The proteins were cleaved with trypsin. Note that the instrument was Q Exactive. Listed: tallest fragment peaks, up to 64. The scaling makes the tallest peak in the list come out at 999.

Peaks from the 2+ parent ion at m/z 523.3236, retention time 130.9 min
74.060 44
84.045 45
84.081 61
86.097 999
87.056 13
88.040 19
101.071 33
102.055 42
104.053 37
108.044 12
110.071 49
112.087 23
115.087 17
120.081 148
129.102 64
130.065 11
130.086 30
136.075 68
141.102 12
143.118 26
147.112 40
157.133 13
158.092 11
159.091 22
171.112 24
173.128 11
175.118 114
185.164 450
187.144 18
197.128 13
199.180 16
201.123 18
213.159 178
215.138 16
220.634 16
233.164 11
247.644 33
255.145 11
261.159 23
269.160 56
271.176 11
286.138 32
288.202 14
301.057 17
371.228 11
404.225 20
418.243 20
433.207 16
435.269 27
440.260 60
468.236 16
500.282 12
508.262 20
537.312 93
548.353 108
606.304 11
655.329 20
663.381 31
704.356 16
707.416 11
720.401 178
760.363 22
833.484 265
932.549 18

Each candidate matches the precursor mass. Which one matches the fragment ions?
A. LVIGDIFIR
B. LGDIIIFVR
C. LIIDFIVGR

A, namely LVIGDIFIR. Number of matched b and y ions: 9 for A, 4 for B and 2 for C.

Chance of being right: 0.99
Annotated peaks:
  86.097 immonium L/I
  185.164 a2
  833.484 y7
  720.401 y6
  213.159 b2
  120.081 immonium F
  175.118 y1
  548.353 y4
  286.138 int(IGD)
  663.381 y5
  435.269 y3
  143.118 int(IG-CO)
  171.112 int(IG)
  112.087 immonium R-NH3
  261.159 int(IF)
  418.243 y3-NH3
  88.040 immonium D
  932.549 y8
  433.207 int(GDIF)
  288.202 y2
  158.092 y1-NH3
  233.164 int(IF-CO)
  271.176 y2-NH3